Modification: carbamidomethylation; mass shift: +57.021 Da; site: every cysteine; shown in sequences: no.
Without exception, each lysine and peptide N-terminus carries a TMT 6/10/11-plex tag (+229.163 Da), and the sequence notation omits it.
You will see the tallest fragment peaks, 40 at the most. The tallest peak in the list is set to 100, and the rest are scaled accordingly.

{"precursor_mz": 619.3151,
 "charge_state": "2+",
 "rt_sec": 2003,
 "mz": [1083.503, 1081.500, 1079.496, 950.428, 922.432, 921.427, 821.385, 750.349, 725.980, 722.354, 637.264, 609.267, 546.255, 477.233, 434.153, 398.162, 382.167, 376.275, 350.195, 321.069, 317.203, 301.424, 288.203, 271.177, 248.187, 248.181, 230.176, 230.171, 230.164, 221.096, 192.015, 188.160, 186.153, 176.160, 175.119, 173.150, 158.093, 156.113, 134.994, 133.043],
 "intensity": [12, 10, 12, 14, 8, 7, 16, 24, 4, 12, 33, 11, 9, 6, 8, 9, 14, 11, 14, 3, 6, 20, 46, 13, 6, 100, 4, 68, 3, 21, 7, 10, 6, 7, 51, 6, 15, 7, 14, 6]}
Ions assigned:
- y(1), 175.119
- y(2), 288.203
- y(7), 921.427
- b(1), 317.203
- b(2), 477.233
- b(3), 637.264
- b(4), 750.349
- b(5), 821.385
- b(6), 950.428
- y(1)-NH3, 158.093
- y(2)-NH3, 271.177
- a(3), 609.267
- a(4), 722.354
- a(6), 922.432
- internal-CCL, 434.153
- C(cam) immonium, 133.043
- intact tag, 230.171
Top hit: SCCLAEIR
Estimated confidence: 0.99
Alternative assignments: none close
Modified residues: only the fixed ones
Mass error: -0.1 ppm
Explained intensity: 53%
Bond coverage: 7 of 7
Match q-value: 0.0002
Source protein: Guanine nucleotide exchange factor VAV3 (Vav3, Q9R0C8)
Protein's organism: Mus musculus
Order taken from the database: none

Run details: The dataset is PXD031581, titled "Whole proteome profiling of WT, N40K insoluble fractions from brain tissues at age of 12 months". Sample from Mus musculus. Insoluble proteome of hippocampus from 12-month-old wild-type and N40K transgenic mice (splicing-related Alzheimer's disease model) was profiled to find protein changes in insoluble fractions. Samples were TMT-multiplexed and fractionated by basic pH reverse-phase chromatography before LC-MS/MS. The protease used was trypsin. Acquisition: HCD on Q Exactive HF.